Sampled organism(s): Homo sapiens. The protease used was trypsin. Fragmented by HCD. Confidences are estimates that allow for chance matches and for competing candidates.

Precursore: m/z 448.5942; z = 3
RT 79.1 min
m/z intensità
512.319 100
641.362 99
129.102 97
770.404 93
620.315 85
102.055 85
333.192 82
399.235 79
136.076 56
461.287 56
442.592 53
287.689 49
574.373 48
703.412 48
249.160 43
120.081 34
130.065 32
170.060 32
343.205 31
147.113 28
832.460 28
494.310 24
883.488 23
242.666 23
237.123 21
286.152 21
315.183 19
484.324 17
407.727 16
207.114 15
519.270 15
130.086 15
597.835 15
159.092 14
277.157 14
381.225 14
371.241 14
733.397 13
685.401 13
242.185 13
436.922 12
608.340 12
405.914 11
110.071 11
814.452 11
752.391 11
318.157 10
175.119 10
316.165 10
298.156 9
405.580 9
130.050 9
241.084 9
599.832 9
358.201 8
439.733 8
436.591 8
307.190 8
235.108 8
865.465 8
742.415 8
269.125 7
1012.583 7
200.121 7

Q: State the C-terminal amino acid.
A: Lysine, K.

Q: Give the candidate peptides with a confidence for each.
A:
1. ERLLEELKWK [99%]

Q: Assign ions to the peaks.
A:
- 102.055: a(1)
- 129.102: y(1)-H2O
- 130.086: y(1)-NH3
- 147.113: y(1)
- 159.092: imm(W)
- 200.121: b(3)++
- 242.185: internal-LK
- 269.125: b(2)-NH3
- 286.152: b(2)
- 287.689: y(4)++
- 315.183: y(2)-H2O
- 316.165: y(2)-NH3
- 333.192: y(2)
- 343.205: y(5)-H2O++
- 371.241: a(3)
- 381.225: b(3)-H2O
- 399.235: b(3)
- 405.580: y(9)+++
- 405.914: y(9)+++ isotope
- 407.727: y(6)-H2O++
- 442.592: p-H2O+++
- 461.287: y(3)
- 484.324: a(4)
- 494.310: b(4)-H2O
- 512.319: b(4)
- 574.373: y(4)
- 641.362: b(5)
- 685.401: y(5)-H2O
- 703.412: y(5)
- 752.391: b(6)-H2O
- 770.404: b(6)
- 814.452: y(6)-H2O
- 832.460: y(6)
- 883.488: b(7)